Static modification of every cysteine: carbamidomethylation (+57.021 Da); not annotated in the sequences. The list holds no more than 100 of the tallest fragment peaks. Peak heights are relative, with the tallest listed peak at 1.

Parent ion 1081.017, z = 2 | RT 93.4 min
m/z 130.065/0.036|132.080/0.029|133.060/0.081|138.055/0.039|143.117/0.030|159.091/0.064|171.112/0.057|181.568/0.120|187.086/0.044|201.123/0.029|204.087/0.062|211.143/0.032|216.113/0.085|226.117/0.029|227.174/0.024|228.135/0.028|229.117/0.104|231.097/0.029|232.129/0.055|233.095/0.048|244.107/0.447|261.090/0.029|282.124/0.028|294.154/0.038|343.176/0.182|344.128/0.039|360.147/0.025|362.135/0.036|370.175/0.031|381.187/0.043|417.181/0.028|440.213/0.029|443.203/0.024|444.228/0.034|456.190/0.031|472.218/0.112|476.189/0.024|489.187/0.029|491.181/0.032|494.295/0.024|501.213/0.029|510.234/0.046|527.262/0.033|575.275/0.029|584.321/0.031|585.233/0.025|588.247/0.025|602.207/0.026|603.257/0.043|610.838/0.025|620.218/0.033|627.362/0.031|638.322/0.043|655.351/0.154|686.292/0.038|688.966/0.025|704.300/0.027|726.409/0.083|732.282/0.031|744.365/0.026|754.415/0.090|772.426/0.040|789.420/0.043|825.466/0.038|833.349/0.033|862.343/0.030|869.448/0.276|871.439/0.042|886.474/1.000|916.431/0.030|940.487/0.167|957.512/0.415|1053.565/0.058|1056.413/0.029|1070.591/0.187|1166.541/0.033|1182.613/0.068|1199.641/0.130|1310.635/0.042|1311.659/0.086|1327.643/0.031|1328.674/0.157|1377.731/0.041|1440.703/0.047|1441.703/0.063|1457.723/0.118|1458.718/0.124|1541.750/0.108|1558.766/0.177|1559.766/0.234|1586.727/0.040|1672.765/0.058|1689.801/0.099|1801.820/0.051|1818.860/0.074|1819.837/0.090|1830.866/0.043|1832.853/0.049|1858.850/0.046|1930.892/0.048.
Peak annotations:
y1	133.060
y2	232.129
y8	789.420
y9	886.474
y10	957.512
y11	1070.591
y12	1199.641
y13	1328.674
y14	1457.723
y15	1558.766
y16	1689.801
y17	1818.860
b2	244.107
b3	343.176
b4	472.218
b5	603.257
b6	704.300
b7	833.349
b15	1672.765
b17	1858.850
y9-NH3	869.448
y10-NH3	940.487
y11-NH3	1053.565
y12-NH3	1182.613
y13-NH3	1311.659
y14-NH3	1440.703
y15-NH3	1541.750
y17-NH3	1801.820
b6-H2O	686.292
a2	216.113
a17	1830.866
internal-VA-CO	143.117
internal-VA	171.112
internal-VE-CO	201.123
internal-APG	226.117
internal-VE	229.117
internal-TE	231.097
internal-MT	233.095
internal-EM	261.090
internal-EMT-H2O	344.128
internal-EMT	362.135
internal-EMTE	491.181
Imm-W	159.091
y14-NH3 isotope	1441.703
y14 isotope	1458.718
y15 isotope	1559.766
ID: GWVEMTEEELAPGRSSVAVN 99%
PTMs: none
Calculated mass: 2160.0157 Da
Share of listed intensity explained: 72%
Residues whose order the peaks leave open: G1-W2, G13-S15, S16-V17

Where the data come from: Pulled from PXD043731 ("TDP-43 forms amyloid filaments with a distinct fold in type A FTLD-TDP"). Sample species: Homo sapiens. Peptides were generated by digestion with chymotrypsin. Mass spectrometer Orbitrap Eclipse, fragmentation HCD.